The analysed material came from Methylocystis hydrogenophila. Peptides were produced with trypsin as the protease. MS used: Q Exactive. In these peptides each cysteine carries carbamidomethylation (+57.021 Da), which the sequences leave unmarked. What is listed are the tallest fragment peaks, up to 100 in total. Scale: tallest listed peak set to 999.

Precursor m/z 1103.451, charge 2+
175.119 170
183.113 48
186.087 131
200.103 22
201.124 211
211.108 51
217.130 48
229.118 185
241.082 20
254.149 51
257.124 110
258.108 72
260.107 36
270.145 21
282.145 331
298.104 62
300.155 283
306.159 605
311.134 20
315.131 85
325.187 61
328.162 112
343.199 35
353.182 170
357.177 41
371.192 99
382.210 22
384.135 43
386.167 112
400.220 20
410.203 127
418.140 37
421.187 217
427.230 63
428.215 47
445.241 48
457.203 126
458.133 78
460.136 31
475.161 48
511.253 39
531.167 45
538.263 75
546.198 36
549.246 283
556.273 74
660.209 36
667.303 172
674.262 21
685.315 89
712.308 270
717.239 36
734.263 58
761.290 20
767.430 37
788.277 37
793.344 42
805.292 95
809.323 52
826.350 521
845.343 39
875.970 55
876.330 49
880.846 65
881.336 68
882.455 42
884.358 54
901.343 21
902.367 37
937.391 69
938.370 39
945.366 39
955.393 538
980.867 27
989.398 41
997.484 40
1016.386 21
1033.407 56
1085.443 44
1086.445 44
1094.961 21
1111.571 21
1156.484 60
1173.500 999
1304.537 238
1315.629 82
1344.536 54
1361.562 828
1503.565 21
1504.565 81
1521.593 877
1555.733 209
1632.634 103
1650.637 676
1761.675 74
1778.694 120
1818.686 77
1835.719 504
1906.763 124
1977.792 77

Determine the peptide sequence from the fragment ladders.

Neutral mass 2204.887 Da (precursor m/z 1103.451, 2+).

y series | from C-terminus | start H2O + H+ (19.018):
y1 175.119: +156.101 = R
y2 306.159: +131.040 = M
y3 421.187: +115.028 = D
y4 549.246: +128.059 = Q
y5 712.308: +163.062 = Y
y6 826.350: +114.042 = N
y7 955.393: +129.043 = E
y9 1173.500: +218.107 = perhaps A + F (order unknown)
y10 1304.537: +131.037 = M
y11 1361.562: +57.025 = G
y12 1521.593: +160.031 = C(+57.02)
y13 1650.637: +129.044 = E
y14 1778.694: +128.057 = Q
y15 1835.719: +57.025 = G
y16 1906.763: +71.044 = A
y17 1977.792: +71.029 = A
Last y -> MH+ (whole peptide): 228.10 = perhaps D + L/I, or E + V, or M + P, or N + N (order unknown)

b series, N-terminal residue first, counted from a proton (1.007):
b2 229.118: +228.111 = perhaps D + L/I, or E + V, or M + P (order unknown)
b3 300.155: +71.037 = A
b4 371.192: +71.037 = A
b5 428.215: +57.023 = G
b6 556.273: +128.058 = Q
b7 685.315: +129.042 = E
b8 845.343: +160.028 = C(+57.02)
b9 902.367: +57.024 = G
b10 1033.407: +131.040 = M

These steps get as far as {228.111}AAGQECGM{218.107}ENYQDMR, leaving the gaps open.

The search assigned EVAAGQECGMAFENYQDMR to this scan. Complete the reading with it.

228.111 = EV (calculated 228.111)
218.107 = AF (calculated 218.106)
Whole peptide: calculated 2204.893 Da, measured 2204.887.

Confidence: firm, 99%
Peak annotations: 175.119 = y1; 306.159 = y2; 421.187 = y3; 549.246 = y4; 712.308 = y5; 826.350 = y6; 955.393 = y7; 1173.500 = y9; 1304.537 = y10; 1361.562 = y11; 1521.593 = y12; 1650.637 = y13; 1778.694 = y14; 1835.719 = y15; 1906.763 = y16; 1977.792 = y17; 989.398 = y17++; 229.118 = b2; 300.155 = b3; 371.192 = b4; 428.215 = b5; 556.273 = b6; 685.315 = b7; 845.343 = b8; 902.367 = b9; 1033.407 = b10; 809.323 = y6-NH3; 937.391 = y7-H2O; 938.370 = y7-NH3; 1085.443 = y8-NH3; 1156.484 = y9-NH3; 1344.536 = y11-NH3; 1504.565 = y12-NH3; 1632.634 = y13-H2O; 1761.675 = y14-NH3; 880.846 = y14-H2O++; 881.336 = y14-NH3++; 1818.686 = y15-NH3; 945.366 = y16-NH3++; 211.108 = b2-H2O; 282.145 = b3-H2O; 353.182 = b4-H2O; 410.203 = b5-H2O; 538.263 = b6-H2O; 667.303 = b7-H2O; 884.358 = b9-H2O; 1016.386 = b10-NH3; 201.124 = a2; 343.199 = a4; 400.220 = a5; 186.087 = internal GQ; 200.103 = internal AAG; 257.124 = internal AGQ; 258.108 = internal QE; 260.107 = internal GMA; 315.131 = internal GQE; 328.162 = internal AAGQ; 386.167 = internal AGQE; 418.140 = internal QEC; 475.161 = internal GQEC; 1086.445 = y8-NH3 13C